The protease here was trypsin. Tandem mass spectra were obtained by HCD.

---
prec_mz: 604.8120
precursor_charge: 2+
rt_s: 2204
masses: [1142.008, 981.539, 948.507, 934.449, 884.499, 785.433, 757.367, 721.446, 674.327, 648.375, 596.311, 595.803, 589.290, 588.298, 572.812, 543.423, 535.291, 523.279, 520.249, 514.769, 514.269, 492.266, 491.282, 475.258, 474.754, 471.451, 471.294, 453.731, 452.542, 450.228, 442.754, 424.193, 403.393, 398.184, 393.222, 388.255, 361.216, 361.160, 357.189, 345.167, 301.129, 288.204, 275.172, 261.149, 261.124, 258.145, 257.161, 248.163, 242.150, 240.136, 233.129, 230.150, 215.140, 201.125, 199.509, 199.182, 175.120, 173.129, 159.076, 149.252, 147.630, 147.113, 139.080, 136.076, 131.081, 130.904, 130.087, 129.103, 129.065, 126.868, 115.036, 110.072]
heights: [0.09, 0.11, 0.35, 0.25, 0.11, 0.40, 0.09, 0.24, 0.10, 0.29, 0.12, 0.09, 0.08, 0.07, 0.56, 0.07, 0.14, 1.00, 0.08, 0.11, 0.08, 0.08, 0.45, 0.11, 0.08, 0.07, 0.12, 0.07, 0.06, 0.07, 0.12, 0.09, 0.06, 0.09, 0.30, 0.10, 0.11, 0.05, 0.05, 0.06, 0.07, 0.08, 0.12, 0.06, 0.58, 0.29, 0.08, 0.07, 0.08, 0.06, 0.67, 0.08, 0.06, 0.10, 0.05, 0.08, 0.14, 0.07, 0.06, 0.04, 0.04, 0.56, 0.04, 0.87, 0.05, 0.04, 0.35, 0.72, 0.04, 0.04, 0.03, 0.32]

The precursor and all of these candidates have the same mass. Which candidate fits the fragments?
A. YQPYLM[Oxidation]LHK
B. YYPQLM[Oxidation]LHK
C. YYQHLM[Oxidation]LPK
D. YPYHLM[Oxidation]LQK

Answer: D
In terms of matched b and y ions, the counts are 2 for A, 5 for B, 2 for C and 14 for D.

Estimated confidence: almost certain
Peak assignments: 523.28 -> y8++, 136.08 -> Y immonium, 129.10 -> y1-H2O, 233.13 -> a2, 261.12 -> b2, 572.81 -> parent-CH4SO++, 147.11 -> y1, 491.28 -> y8-CH4SO++, 785.43 -> y6, 130.09 -> y1-NH3, 948.51 -> y7, 110.07 -> H immonium, 393.22 -> y6++, 258.15 -> y2-NH3, 648.38 -> y5, 934.45 -> b7, 535.29 -> y4, 275.17 -> y2, 442.75 -> y7-CH4SO++, 596.31 -> parent-H2O++ isotope, 471.29 -> y4-CH4SO, 514.77 -> y8-NH3++, 884.50 -> y7-CH4SO, 674.33 -> b5, 388.26 -> y3, 398.18 -> internal-PYH, 757.37 -> b6-CH4SO, 424.19 -> b3, 595.80 -> parent-H2O++, 242.15 -> internal-LQ, 474.75 -> y7++, 257.16 -> y2-H2O, 301.13 -> internal-YH